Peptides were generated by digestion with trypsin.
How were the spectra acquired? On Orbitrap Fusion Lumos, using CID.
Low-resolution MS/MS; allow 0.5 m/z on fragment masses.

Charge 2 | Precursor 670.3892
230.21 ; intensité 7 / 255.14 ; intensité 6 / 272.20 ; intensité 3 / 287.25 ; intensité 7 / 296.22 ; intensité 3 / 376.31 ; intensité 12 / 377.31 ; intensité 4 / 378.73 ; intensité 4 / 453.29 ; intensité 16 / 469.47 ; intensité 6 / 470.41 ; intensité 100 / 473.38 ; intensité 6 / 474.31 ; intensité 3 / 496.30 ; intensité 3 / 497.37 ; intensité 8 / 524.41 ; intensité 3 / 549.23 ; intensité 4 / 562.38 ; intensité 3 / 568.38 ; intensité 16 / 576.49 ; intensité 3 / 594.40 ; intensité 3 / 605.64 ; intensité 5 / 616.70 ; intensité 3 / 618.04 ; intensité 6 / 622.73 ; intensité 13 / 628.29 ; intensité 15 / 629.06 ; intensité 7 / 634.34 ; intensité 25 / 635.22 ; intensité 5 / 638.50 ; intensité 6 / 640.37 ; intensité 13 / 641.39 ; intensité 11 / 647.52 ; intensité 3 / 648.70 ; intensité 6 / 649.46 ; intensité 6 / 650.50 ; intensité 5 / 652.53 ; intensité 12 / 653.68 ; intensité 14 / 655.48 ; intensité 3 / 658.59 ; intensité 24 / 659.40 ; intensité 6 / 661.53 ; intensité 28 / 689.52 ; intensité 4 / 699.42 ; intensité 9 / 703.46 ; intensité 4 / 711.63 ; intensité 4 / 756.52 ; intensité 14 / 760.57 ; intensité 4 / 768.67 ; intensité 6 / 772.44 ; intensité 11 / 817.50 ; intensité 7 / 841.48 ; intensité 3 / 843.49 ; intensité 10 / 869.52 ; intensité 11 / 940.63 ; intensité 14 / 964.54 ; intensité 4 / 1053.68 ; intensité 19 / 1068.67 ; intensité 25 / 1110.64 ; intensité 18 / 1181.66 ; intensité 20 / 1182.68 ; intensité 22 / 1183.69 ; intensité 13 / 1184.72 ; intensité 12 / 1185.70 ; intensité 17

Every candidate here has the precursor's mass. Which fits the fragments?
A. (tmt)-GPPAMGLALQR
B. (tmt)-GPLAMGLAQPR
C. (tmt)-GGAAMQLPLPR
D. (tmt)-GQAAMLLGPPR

Option B. How many b and y ions match? 2 for A, 13 for B, 4 for C and 5 for D.

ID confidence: 99%
Matched peaks: [(661.53, "p-H2O^2+"), (1068.67, "b9"), (1053.68, "y10"), (568.38, "b4"), (453.29, "y4-H2O"), (940.63, "b8"), (756.52, "b6"), (641.39, "y6"), (772.44, "y7"), (869.52, "b7"), (843.49, "y8"), (699.42, "b5"), (497.37, "b3"), (287.25, "b1"), (255.14, "y2-NH3"), (469.47, "a3"), (272.20, "y2")]